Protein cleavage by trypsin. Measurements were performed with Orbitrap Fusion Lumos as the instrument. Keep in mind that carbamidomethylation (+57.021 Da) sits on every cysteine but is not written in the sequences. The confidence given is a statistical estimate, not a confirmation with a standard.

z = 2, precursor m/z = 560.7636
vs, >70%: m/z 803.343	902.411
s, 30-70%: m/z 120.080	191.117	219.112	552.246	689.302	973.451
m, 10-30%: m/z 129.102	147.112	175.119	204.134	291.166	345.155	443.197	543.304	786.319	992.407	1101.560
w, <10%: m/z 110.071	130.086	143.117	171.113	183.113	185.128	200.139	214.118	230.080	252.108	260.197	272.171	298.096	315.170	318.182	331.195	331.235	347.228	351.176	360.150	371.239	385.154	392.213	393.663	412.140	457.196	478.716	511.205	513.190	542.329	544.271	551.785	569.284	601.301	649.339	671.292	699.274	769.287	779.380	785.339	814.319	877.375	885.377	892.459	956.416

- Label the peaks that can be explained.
  147.11 [y1], 204.13 [y2], 291.17 [y3], 392.21 [y4], 552.25 [y5], 689.30 [y6], 345.16 [y6++], 803.34 [y7], 902.41 [y8], 973.45 [y9], 219.11 [b2], 318.18 [b3], 569.28 [b5], 129.10 [y1-H2O], 130.09 [y1-NH3], 671.29 [y6-H2O], 785.34 [y7-H2O], 786.32 [y7-NH3], 393.66 [y7-NH3++], 443.20 [y8-NH3++], 478.72 [y9-NH3++], 191.12 [a2], 143.12 [int AV-CO], 171.11 [int AV], 214.12 [int VN], 252.11 [int NH], 298.10 [int HC], 351.18 [int VNH], 412.14 [int NHC], 511.21 [int VNHC], 513.19 [int NHCT], 110.07 [imm H], 120.08 [imm F]

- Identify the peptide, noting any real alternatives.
  1) FAVNHCTSGK	99%

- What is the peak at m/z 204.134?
  The ion observed at m/z 204.134 is y2. It represents the last 2 residues (GK), charge 1+.